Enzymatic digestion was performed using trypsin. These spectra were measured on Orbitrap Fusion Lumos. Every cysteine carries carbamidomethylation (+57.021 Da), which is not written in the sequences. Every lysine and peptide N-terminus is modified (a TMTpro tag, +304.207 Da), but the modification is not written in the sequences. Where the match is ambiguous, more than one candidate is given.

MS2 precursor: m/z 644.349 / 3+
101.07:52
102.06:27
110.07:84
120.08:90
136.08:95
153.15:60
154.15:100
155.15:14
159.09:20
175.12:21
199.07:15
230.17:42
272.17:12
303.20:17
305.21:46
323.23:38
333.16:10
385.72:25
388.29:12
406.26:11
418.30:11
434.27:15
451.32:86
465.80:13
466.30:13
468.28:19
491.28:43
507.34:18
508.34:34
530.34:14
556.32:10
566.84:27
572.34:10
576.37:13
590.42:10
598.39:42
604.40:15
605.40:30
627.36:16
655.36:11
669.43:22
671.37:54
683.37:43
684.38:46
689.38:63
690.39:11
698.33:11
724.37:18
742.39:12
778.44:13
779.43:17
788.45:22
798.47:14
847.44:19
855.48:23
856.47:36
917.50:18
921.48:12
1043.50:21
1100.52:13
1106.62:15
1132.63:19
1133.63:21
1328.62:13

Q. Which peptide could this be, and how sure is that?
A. ADPTVESEEAFK [0.99]

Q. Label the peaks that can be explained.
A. E immonium at 102.06, F immonium at 120.08, cleaved tag at 305.21, y1 at 451.32, b2 at 491.28, y2 at 598.39, y3 at 669.43, b4-H2O at 671.37, b4 at 689.38, b5 at 788.45, y4 at 798.47, b6 at 917.50

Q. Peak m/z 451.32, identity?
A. Ion: y1. m/z: 451.32. Corresponds to the last residue (K), charge 1+.

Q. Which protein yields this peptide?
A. Mortality factor 4-like protein 2 (Morf4l2, Q9R0Q4), residues 105 to 116.

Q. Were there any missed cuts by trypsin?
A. Missed cleavages: none.

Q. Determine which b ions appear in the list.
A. b2, b4, b5 and b6.